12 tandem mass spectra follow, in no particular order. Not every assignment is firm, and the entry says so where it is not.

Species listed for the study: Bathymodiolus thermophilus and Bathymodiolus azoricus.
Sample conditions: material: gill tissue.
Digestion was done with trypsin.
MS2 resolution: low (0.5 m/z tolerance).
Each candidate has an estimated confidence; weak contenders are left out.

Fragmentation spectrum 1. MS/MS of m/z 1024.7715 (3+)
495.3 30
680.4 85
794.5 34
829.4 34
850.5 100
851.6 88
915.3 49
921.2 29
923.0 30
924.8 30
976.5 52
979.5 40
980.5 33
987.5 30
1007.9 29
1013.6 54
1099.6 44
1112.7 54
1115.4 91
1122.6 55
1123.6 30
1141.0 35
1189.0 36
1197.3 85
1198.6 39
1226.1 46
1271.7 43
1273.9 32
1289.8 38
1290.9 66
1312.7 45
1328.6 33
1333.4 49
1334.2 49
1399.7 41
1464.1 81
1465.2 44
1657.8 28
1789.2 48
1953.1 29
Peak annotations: -
Possible peptides: unidentified

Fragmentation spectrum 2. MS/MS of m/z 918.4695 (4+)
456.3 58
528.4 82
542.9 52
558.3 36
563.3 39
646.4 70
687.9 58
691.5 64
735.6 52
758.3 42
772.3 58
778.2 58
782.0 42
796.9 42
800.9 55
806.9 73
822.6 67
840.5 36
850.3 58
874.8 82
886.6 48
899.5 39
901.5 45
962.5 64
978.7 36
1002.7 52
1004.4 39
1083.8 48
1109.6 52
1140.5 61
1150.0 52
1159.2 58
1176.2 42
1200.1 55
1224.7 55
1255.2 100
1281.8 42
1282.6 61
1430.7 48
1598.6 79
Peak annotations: -
Possible peptides: no reliable match

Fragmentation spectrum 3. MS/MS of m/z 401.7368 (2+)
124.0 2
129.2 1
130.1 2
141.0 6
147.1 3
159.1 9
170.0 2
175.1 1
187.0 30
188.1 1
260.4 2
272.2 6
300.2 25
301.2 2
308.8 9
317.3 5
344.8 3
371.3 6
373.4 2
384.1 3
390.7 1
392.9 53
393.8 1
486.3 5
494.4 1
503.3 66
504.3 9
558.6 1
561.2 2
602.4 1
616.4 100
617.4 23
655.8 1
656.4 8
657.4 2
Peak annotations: -
Possible peptides: no reliable match

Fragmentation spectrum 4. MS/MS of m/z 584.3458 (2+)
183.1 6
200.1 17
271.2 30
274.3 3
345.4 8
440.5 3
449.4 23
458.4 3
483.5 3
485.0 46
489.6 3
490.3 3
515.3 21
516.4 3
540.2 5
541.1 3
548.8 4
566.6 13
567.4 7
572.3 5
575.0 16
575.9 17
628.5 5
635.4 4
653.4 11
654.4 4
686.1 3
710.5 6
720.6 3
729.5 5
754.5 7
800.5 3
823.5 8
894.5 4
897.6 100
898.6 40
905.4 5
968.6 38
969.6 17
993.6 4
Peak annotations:
  345.4 y3 +LGR
  458.4 y4 +L
  897.6 y9
  449.4 y9++
  968.6 y10 +A
  485.0 y10++
  200.1 b2 +AK
  271.2 b3 +A
  710.5 b8
  993.6 b11 +LLG
  653.4 y6-NH3
  183.1 b2-NH3
  654.4 y6-NH3 13C
  898.6 y9 13C
  969.6 y10 13C
Possible peptides:
1) AKAGGIDPLLGR - leaning, 80%

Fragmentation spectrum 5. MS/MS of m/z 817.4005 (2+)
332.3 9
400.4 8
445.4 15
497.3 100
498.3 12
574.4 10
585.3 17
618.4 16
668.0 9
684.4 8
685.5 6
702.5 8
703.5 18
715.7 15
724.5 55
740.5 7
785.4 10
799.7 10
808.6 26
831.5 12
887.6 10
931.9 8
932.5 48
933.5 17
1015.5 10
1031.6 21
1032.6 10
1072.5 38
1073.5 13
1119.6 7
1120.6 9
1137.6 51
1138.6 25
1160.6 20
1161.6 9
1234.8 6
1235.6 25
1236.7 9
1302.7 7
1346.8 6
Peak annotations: -
Possible peptides: unidentified

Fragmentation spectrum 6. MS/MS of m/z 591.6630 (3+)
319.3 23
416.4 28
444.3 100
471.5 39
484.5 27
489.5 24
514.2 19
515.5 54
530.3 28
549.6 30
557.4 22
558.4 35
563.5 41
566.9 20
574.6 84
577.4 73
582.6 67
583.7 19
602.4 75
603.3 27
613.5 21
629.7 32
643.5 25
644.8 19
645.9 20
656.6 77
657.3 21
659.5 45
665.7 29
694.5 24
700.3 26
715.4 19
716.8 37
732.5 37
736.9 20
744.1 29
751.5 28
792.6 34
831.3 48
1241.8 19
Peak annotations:
  444.3 y4
  515.5 y5 +A
  602.4 y6 +S
  715.4 y7 +L
  471.5 y9++ +LN
  530.3 b5
  659.5 b6 +E
  831.3 b8 +TA
  416.4 b8++
  629.7 b12++
  665.7 b13++ +A
  613.5 y12-H2O++
  577.4 b11-H2O++
  656.6 b13-H2O++
  603.3 y6 13C
Possible peptides:
1) LSESLETALNLSAGLVR - fairly confident, 90%
PTMs: none
Elemental formula: C76H133N21O27
Error: -0.5 ppm

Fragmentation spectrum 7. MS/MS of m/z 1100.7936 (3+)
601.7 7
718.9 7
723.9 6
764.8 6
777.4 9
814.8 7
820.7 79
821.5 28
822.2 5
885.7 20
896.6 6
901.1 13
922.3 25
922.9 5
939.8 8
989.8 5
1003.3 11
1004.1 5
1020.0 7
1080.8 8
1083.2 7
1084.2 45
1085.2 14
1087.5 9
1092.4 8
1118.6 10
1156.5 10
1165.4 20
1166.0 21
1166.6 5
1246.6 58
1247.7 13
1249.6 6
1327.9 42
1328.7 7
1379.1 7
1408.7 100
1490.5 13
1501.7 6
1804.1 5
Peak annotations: -
Possible peptides: none found

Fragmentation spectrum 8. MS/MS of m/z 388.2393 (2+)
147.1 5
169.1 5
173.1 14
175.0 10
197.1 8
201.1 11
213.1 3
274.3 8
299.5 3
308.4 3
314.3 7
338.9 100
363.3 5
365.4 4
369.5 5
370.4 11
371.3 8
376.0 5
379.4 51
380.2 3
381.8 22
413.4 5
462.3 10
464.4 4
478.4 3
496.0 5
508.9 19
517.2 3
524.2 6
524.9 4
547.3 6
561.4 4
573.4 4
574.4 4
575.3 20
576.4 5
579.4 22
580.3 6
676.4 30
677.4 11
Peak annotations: -
Possible peptides: no reliable match

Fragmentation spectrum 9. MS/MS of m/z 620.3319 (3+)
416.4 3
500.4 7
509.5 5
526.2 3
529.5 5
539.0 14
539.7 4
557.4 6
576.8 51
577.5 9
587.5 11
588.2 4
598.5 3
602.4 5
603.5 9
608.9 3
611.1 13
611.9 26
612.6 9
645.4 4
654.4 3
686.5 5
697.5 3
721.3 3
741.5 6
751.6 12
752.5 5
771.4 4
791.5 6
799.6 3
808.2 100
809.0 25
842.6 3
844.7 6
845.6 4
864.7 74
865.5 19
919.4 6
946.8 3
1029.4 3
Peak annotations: -
Possible peptides: unassigned

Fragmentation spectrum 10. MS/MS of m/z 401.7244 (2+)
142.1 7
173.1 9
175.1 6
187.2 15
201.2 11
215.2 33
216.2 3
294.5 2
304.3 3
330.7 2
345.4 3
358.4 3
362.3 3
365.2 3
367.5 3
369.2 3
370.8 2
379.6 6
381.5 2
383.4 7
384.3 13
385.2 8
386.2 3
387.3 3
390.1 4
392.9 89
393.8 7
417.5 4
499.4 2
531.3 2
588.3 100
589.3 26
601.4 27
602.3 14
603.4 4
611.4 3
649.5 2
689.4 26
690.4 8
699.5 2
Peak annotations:
  175.1 y1 +R
  531.3 y4 +NLE
  588.3 y5 +G
  689.4 y6 +T
  345.4 y6++
  215.2 b2 +IT
  386.2 b4 +GN
  499.4 b5 +L
  369.2 b4-NH3
  611.4 b6-NH3
  187.2 a2
  392.9 prec-H2O++
  589.3 y5 13C
  690.4 y6 13C
Possible peptides:
1) ITGNLER - fairly confident, 90%
PTMs: none
Elemental formula: C33H59N11O12
Error: -0.3 ppm

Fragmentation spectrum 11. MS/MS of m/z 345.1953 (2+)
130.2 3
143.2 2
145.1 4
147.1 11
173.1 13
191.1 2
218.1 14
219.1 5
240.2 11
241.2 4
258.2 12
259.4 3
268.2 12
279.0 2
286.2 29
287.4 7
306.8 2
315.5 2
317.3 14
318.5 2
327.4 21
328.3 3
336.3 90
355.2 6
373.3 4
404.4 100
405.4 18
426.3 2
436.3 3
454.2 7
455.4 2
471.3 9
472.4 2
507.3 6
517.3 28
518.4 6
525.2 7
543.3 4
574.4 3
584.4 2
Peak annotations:
  147.1 y1 +K
  218.1 y2 +A
  317.3 y3 +V
  404.4 y4 +S
  517.3 y5 +L
  574.4 y6 +G
  173.1 b2 +DG
  286.2 b3 +L
  373.3 b4 +S
  543.3 b6 +VA
  130.2 y1-NH3
  268.2 b3-H2O
  355.2 b4-H2O
  454.2 b5-H2O
  525.2 b6-H2O
  145.1 a2
  258.2 a3
  336.3 prec-H2O++
  405.4 y4 13C
  455.4 b5-H2O 13C
  518.4 y5 13C
Possible peptides:
1) DGLSVAK - fairly confident, 95%
PTMs: none
Elemental formula: C29H52N8O11
Error: +0.7 ppm

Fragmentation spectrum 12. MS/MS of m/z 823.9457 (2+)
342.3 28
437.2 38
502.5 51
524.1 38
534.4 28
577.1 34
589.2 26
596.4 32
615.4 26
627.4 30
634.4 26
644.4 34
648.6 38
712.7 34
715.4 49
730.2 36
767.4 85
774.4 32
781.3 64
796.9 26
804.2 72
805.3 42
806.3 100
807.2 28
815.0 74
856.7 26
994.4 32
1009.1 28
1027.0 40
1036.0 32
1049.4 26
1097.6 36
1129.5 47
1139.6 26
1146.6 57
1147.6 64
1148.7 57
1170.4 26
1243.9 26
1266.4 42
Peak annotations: -
Possible peptides: not identified